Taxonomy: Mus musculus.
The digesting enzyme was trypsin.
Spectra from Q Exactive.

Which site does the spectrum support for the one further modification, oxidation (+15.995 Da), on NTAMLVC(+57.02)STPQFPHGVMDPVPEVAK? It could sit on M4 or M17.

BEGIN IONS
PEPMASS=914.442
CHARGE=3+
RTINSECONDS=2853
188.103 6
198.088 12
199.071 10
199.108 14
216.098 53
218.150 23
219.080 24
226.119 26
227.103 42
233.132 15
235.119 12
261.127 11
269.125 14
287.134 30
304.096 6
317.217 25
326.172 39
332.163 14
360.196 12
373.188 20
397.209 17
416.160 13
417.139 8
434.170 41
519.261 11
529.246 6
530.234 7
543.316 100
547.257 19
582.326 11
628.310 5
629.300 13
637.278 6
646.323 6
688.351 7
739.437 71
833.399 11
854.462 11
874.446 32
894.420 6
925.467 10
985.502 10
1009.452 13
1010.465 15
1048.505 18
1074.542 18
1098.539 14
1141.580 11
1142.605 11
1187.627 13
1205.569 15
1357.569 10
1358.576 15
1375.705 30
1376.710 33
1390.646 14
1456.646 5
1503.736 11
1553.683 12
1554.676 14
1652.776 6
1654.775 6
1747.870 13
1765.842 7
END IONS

The assignment to M4 agrees with b4 at 434.170, y16++ at 874.446 and y13 at 1375.705, while the assignment to M17 does not. The residue carrying it is M4: NTAM(+15.99)LVC(+57.02)STPQFPHGVMDPVPEVAK.

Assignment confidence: 0.99
Interpreted peaks: 188.103 (a2), 198.088 (b2-H2O), 199.071 (b2-NH3), 199.108 (int. TP), 216.098 (b2), 218.150 (y2), 219.080 (int. AM(+15.99)), 226.119 (int. PQ), 227.103 (int. PE), 233.132 (int. M(+15.99)L-CO), 235.119 (int. PH), 261.127 (int. M(+15.99)L), 269.125 (b3-H2O), 287.134 (b3), 317.217 (y3), 326.172 (int. VPE), 332.163 (int. AM(+15.99)L), 360.196 (int. M(+15.99)LV), 373.188 (int. LVC(+57.02)), 397.209 (int. PEVA), 416.160 (b4-H2O), 417.139 (b4-NH3), 434.170 (b4), 519.261 (a5), 529.246 (b5-H2O), 530.234 (b5-NH3), 543.316 (y5), 547.257 (b5), 582.326 (b6-CH4SO), 628.310 (b6-H2O), 629.300 (b6-NH3), 637.278 (int. PHGVMD), 646.323 (b6), 688.351 (y13++), 739.437 (y7), 854.462 (y8), 874.446 (y16++), 985.502 (y9), 1048.505 (y19++), 1141.580 (y11), 1375.705 (y13), 1376.710 (y13 13C), 1747.870 (y16)